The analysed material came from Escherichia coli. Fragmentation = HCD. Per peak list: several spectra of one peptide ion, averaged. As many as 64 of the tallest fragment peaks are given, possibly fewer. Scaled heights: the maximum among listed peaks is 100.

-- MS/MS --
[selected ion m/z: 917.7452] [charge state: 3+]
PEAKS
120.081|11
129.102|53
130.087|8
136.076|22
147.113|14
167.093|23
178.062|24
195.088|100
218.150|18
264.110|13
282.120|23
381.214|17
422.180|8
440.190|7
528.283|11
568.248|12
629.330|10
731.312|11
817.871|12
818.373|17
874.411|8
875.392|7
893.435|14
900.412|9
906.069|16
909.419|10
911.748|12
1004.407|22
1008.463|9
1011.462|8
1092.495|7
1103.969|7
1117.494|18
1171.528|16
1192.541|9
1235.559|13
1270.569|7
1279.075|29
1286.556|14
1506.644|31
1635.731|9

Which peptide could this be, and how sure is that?
GHSSAQYSGEIKGYDYDTYTFYAK
Certainty: 0.99
Not ruled out: -

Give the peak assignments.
[(147.113, "y1"), (218.150, "y2"), (381.214, "y3"), (528.283, "y4"), (629.330, "y5"), (893.435, "y7"), (1008.463, "y8"), (1171.528, "y9"), (1286.556, "y10"), (1506.644, "y12"), (817.871, "y13²⁺"), (874.411, "y14²⁺"), (1092.495, "y18²⁺"), (1235.559, "y21²⁺"), (1279.075, "y22²⁺"), (195.088, "b2"), (282.120, "b3"), (440.190, "b5"), (568.248, "b6"), (731.312, "b7"), (1004.407, "b10"), (1117.494, "b11"), (129.102, "y1-H2O"), (130.087, "y1-NH3"), (1270.569, "y22-NH3²⁺"), (264.110, "b3-H2O"), (422.180, "b5-H2O"), (1103.969, "b20-NH3²⁺"), (167.093, "a2"), (911.748, "parent-H2O³⁺"), (120.081, "F immonium"), (136.076, "Y immonium"), (818.373, "y13²⁺ 13C")]

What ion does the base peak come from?
m/z 195.088 = b2; the first 2 residues (GH), charge 1+.